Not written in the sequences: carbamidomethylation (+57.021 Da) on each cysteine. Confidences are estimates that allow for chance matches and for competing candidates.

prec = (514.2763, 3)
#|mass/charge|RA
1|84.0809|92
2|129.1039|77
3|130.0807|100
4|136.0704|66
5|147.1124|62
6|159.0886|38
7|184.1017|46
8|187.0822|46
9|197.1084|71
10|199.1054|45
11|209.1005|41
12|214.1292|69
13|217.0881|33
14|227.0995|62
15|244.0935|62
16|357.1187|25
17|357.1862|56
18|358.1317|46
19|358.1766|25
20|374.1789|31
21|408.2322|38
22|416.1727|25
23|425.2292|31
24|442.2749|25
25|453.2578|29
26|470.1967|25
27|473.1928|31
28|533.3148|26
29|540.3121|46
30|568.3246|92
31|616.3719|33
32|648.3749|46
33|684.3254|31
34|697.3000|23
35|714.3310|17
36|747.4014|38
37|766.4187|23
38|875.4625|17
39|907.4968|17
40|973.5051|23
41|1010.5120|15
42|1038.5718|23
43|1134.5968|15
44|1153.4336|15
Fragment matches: immonium K-NH3 84.0809; y1-H2O 129.1039; y1 147.1124; b2 214.1292; b5 568.3246; y5 616.3719; y6 747.4014; y8 973.5051
Leading candidate: GRKPEPEMLQDLK
Estimated probability: 90%
Mods: none
Mass error: -0.5 ppm
Intensity explained: 27%
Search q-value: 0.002
Protein: Coproporphyrin III ferrochelatase (cpfC, P32396)
Position in protein: 32-44
Organism: Bacillus subtilis
Order not fixed by the main ion series: G1-R2, K3-E5, P6-E7, L9-L12

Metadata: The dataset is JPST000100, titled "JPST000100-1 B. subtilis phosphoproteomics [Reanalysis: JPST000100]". Source species: Bacillus subtilis. Sample details: extract: phosphopeptide enrichment. Proteins were digested with trypsin. Instrument of acquisition: TripleTOF 5600.